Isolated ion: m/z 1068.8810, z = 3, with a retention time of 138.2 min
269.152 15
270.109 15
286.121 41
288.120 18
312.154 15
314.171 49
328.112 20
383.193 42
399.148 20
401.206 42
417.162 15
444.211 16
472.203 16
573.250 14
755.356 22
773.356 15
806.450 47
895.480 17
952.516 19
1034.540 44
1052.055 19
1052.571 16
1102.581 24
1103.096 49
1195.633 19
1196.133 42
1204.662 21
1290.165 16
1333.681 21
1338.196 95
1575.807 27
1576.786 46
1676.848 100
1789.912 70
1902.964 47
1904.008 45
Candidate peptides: {"IAESEPGMWTSILLTNQEAVLDRIENFK": "90%"}
Modified residues: none; Formula: C142H226N36O46S; Mass error: +1.2 ppm; Cleavages seen: 11 of 27; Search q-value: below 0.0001; From protein: Prephenate dehydrogenase (IGS65_004185, A0AAX1K4V0); Protein positions: 227-254; Organism: Streptococcus mutans; Precursor neutral mass: 3203.621 Da; Order taken from the database: I1-E3, P6-M8, S11-L13, N16-E18, A19-D22, R23-K28
Interpreted peaks:
- 270.109: int(AES-H2O)
- 286.121: int(PGM)
- 288.120: int(AES)
- 314.171: b3
- 383.193: b4-H2O
- 401.206: b4
- 417.162: int(AESE)
- 472.203: int(PGMW)
- 573.250: int(PGMWT)
- 806.450: y6
- 895.480: y15(2+)
- 1052.055: y18(2+)
- 1102.581: y19(2+)
- 1195.633: y20(2+)
- 1196.133: y20(2+)+i
- 1204.662: y10
- 1338.196: y23(2+)
- 1575.807: y13
- 1676.848: y14
- 1789.912: y15

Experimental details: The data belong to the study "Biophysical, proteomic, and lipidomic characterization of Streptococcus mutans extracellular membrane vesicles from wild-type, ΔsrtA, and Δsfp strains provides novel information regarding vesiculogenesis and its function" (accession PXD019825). Sample source (organism): Streptococcus mutans serotype C. Sample details: material: cytoplasmic membrane; medium: Terleckyj defined medium; genotype: srtA deletion. Proteins were cut into peptides with trypsin. The mass spectrometer was Q Exactive HF.